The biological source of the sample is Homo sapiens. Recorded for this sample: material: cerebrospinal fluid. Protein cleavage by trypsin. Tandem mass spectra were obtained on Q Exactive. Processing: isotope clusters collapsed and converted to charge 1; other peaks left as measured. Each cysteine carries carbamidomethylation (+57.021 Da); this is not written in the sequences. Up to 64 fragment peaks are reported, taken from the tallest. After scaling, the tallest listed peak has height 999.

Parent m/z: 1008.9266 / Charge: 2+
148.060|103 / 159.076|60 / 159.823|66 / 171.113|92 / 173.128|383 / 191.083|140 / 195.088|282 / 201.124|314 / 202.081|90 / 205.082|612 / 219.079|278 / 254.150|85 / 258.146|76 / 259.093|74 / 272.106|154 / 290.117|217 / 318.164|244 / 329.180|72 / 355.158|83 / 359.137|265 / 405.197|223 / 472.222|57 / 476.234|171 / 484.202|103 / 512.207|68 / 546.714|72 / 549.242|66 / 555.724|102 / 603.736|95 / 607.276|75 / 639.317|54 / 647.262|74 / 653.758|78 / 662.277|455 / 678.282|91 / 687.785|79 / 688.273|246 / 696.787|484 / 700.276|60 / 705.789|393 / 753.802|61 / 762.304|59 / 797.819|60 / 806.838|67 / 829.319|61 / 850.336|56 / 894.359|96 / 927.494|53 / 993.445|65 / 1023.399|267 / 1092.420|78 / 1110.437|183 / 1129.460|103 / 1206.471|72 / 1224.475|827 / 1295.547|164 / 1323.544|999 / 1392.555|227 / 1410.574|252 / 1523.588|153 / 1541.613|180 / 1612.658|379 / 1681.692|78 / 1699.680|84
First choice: GHPQEESEESNVSMASLGE
ID confidence: near certain
Modifications: none
Molecular formula: C80H125N23O36S
Calculated monoisotopic mass: 2015.8378 Da
Mass error: +0.4 ppm
Share of listed intensity explained: 89%
Cleavages seen: 14 of 18
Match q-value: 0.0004
Taxon: Homo sapiens
Neutral mass: 2015.839 Da
Peptide ends: one end was not made by the enzyme
Stretches of unproven order: G1-H2, P3-E5, S7-E8
Peak labels:
148.060  y1
205.082  y2
318.164  y3
405.197  y4
476.234  y5
607.276  y6
195.088  b2
549.242  b5
678.282  b6
894.359  b8
1023.399  b9
512.207  b9^2
1110.437  b10
555.724  b10^2
1224.475  b11
1323.544  b12
662.277  b12^2
1410.574  b13
705.789  b13^2
1541.613  b14
1612.658  b15
806.838  b15^2
1699.680  b16
850.336  b16^2
1092.420  b10-H2O
546.714  b10-H2O^2
1206.471  b11-H2O
603.736  b11-H2O^2
653.758  b12-NH3^2
1392.555  b13-H2O
696.787  b13-H2O^2
1523.588  b14-H2O
762.304  b14-H2O^2
797.819  b15-H2O^2
1681.692  b16-H2O
1295.547  a12
159.076  int(AS)
171.113  int(LG)
173.128  int(SL-CO)
191.083  int(SM-CO)
201.124  int(SL)
202.081  int(SN)
219.079  int(SM)
258.146  int(SLG)
259.093  int(EE)
272.106  int(SMA-H2O)
290.117  int(SMA)
329.180  int(ASLG)
355.158  int(PQE)
484.202  int(PQEE)
700.276  int(PQEESE)